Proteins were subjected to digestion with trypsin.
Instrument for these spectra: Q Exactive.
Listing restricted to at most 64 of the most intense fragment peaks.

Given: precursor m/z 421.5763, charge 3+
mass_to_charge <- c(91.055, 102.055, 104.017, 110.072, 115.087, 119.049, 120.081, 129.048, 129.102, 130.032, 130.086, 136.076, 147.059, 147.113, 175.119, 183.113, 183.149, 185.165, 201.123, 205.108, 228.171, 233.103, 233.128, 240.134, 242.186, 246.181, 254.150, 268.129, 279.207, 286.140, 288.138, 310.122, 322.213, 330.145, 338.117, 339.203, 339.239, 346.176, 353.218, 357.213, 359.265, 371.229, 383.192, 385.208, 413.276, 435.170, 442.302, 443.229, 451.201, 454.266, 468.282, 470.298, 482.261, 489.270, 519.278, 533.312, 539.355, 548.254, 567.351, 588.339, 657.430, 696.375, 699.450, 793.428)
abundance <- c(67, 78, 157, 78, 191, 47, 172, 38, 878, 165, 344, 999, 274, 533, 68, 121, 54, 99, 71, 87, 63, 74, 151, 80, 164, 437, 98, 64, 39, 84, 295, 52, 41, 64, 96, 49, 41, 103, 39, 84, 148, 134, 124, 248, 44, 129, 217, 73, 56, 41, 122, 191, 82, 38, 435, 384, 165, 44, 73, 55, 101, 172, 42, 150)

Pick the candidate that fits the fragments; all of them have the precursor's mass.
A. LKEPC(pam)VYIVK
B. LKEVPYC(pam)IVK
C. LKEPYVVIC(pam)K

B, namely LKEVPYC(pam)IVK. Matching the b and y ions to the spectrum gives 6 for A, 10 for B and 5 for C.

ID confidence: probable
Matched peaks: 136.076 is immonium Y | 129.102 is y1-H2O | 147.113 is y1 | 246.181 is y2 | 533.312 is y4 | 130.086 is y1-NH3 | 442.302 is a4 | 470.298 is b4 | 696.375 is y5 | 539.355 is a5 | 242.186 is b2 | 793.428 is y6 | 359.265 is y3 | 371.229 is b3 | 435.170 is int(PYC(pam)) | 357.213 is int(KEV) | 102.055 is immonium E | 567.351 is b5 | 228.171 is y2-H2O | 451.201 is int(YC(pam)I) | 339.203 is int(KEV-H2O) | 548.254 is int(PYC(pam)I) | 454.266 is int(KEVP) | 353.218 is b3-H2O